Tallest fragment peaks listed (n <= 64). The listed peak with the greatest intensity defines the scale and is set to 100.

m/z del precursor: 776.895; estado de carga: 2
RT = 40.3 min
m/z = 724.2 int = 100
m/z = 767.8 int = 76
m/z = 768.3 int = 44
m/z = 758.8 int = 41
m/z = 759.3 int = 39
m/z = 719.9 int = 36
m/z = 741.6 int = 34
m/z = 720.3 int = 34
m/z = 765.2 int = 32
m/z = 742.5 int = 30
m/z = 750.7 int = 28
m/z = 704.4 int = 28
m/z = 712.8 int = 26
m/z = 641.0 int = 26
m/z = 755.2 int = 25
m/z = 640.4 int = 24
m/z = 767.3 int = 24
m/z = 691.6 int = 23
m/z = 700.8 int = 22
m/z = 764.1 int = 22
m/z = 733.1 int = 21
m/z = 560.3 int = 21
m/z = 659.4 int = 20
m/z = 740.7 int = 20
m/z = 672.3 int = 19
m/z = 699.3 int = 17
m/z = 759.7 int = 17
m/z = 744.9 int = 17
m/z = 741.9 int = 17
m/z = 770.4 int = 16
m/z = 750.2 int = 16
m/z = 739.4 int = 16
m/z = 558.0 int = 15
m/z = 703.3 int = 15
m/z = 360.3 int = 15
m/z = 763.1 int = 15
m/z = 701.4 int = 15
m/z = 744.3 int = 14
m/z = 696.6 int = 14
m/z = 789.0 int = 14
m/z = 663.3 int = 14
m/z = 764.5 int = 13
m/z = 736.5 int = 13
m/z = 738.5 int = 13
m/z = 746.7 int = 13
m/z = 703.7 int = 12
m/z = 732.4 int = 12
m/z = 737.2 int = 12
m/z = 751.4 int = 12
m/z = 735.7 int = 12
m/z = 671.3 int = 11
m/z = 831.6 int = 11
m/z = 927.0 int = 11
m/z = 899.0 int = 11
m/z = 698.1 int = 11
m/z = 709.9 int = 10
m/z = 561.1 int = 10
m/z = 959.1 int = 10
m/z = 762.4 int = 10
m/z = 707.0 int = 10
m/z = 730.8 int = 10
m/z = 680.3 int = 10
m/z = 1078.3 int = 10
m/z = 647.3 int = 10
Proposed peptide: ASDFGLMKIDDKGR
P(correct): 99%
Calculated mass: 1551.7715 Da; Explained intensity: 16%; Backbone bonds with an ion: 6 of 13
Assignments: 767.8 is precursor-18^2+; 741.6 is y13^2+; 704.4 is b7-18; 640.4 is y11^2+; 703.3 is y6; 360.3 is y3; 831.6 is y7; 698.1 is y12^2+

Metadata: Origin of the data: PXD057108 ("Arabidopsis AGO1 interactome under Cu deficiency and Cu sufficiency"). The biological material was derived from Arabidopsis thaliana. Protease: trypsin. Fragmentation: CID; instrument: Orbitrap Fusion. MS2 resolution: low (0.5 m/z tolerance).